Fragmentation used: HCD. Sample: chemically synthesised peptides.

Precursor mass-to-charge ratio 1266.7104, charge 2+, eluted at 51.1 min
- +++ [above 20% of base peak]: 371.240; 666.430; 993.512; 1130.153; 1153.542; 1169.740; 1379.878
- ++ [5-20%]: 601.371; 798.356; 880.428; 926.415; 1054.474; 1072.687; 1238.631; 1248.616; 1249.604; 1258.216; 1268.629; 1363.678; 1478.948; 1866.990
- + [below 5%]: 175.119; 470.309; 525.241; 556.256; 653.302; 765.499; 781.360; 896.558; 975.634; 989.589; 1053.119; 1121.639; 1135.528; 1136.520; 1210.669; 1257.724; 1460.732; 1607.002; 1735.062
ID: LC[Carbamidomethyl]PGGAGGQQQVLPPPPLVPVVPVR (99%)
Modifications: carbamidomethylation on C2
Molecular formula: C115H190N32O30S
Theoretical neutral mass: 2531.4046 Da
Matched peaks: 1130.153 y23 2+, 666.430 y6, 1153.542 b12, 1379.878 y13, 371.240 y3, 1169.740 y11, 1249.604 b13-NH3, 1363.678 b14, 1054.474 b11, 1866.990 b19, 1072.687 y10, 926.415 b10, 1248.616 b13-H2O, 1478.948 y14, 798.356 b9, 601.371 internal-PPPPLV, 175.119 y1, 765.499 y7, 1136.520 b12-NH3, 470.309 y4, 1607.002 y15, 975.634 y9, 1121.639 y23-NH3 2+, 1460.732 b15, 1735.062 y16, 556.256 b6, 1135.528 b12-H2O, 1053.119 y21 2+